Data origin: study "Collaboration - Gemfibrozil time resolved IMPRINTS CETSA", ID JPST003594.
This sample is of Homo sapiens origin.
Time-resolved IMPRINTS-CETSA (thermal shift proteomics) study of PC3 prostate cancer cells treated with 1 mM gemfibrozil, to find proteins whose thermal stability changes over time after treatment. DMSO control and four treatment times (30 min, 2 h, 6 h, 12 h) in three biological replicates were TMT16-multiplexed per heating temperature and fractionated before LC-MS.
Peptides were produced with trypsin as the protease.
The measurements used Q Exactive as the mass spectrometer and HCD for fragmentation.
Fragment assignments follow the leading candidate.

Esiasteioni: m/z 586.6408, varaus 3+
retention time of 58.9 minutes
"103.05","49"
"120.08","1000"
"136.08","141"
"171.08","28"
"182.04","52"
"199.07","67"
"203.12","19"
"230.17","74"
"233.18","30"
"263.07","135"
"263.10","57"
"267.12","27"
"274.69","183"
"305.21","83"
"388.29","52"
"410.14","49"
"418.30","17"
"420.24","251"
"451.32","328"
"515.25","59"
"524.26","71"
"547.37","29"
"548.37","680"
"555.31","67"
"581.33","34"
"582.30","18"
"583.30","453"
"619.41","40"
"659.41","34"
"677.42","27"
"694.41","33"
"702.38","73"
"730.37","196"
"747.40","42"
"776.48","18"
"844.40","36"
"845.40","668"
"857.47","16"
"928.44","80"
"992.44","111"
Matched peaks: y1+ at 451.32, y2+ at 548.37, y2++ at 274.69, y3+ at 619.41, b1+ at 420.24, b2+ at 583.30, b3+ at 730.37, b4+ at 845.40, b5+ at 992.44, b5-CH4SO+ at 928.44, a2+ at 555.31, a3+ at 702.38, int(DM(ox)) at 263.07, int(FD) at 263.10, int(FDM(ox)) at 410.14, immonium F at 120.08, immonium Y at 136.08, intact tag at 305.21
Best match: (tmtpro)-DYFDM(ox)FAPK(tmtpro) (confident, 99%)
Calculated monoisotopic mass: 1756.8991 Da | Precursor error: +0.8 ppm | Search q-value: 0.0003 | Protein match: Paxillin (PXN, P49023) | Position in protein: 467-475 | Measured neutral mass: 1756.901 Da | Stretches of unproven order: none